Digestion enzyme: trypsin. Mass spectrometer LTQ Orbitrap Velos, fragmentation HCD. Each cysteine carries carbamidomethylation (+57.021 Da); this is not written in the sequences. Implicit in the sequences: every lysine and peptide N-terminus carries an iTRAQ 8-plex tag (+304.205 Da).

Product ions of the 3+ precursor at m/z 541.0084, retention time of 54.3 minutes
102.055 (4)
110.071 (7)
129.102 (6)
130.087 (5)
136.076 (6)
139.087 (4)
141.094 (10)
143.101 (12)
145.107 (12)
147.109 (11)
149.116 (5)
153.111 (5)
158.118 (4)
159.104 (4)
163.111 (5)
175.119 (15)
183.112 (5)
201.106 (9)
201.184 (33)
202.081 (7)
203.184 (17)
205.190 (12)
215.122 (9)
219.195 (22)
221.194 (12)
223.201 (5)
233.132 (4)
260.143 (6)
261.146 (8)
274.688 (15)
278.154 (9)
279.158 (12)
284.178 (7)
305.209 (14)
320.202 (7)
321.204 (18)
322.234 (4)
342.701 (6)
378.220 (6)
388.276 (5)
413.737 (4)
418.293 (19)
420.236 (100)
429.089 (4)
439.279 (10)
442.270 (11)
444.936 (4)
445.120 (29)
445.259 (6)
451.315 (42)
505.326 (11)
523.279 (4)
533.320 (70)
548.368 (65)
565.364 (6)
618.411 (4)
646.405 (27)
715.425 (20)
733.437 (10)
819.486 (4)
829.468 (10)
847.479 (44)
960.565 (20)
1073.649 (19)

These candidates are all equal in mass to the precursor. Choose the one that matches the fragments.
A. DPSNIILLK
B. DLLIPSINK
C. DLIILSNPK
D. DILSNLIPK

D fits best. Matched b and y ions per candidate: 2 for A, 5 for B, 7 for C and 10 for D.

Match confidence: 99%
Fragment assignments:
y1: 451.315
y2: 548.368
y2 2+: 274.688
b1: 420.236
b2: 533.320
b3: 646.405
b4: 733.437
b5: 847.479
b6: 960.565
b7: 1073.649
b4-H2O: 715.425
b5-H2O: 829.468
a2: 505.326
a3: 618.411
a5: 819.486
int. SN: 202.081
whole tag: 305.209